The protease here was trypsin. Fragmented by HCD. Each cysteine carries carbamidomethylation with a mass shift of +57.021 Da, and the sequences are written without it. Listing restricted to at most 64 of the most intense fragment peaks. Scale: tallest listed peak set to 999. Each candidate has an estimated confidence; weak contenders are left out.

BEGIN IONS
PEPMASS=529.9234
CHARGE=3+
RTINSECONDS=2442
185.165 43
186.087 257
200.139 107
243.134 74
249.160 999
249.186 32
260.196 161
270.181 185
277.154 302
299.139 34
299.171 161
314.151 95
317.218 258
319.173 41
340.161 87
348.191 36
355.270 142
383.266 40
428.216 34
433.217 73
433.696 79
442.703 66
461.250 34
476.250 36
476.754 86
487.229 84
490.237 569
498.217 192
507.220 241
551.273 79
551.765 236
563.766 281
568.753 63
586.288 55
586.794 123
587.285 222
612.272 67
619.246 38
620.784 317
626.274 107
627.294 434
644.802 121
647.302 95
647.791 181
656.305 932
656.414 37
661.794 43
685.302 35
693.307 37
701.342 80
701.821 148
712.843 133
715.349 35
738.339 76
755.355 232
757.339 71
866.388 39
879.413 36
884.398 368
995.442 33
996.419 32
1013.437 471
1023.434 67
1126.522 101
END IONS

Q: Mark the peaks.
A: 249.160 (a2), 656.305 (y12²⁺), 490.237 (y5), 1013.437 (y9), 627.294 (y6), 884.398 (y8), 620.784 (y11²⁺), 277.154 (b2), 563.766 (y10²⁺), 186.087 (int. AN), 507.220 (y9²⁺), 755.355 (y7), 498.217 (y9-H2O²⁺), 647.791 (y12-NH3²⁺), 299.171 (int. LAN), 712.843 (y13²⁺), 1126.522 (y10), 314.151 (y6²⁺), 647.302 (y12-H2O²⁺), 433.696 (y8-H2O²⁺), 243.134 (int. IE), 433.217 (y4), 612.272 (y11-NH3²⁺), 442.703 (y8²⁺), 319.173 (y3), 866.388 (y8-H2O), 348.191 (b3), 428.216 (int. ANIE), 996.419 (y9-NH3)

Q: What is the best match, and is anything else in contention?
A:
* YLANIEQ[Deamidated]QHGNSGR	98%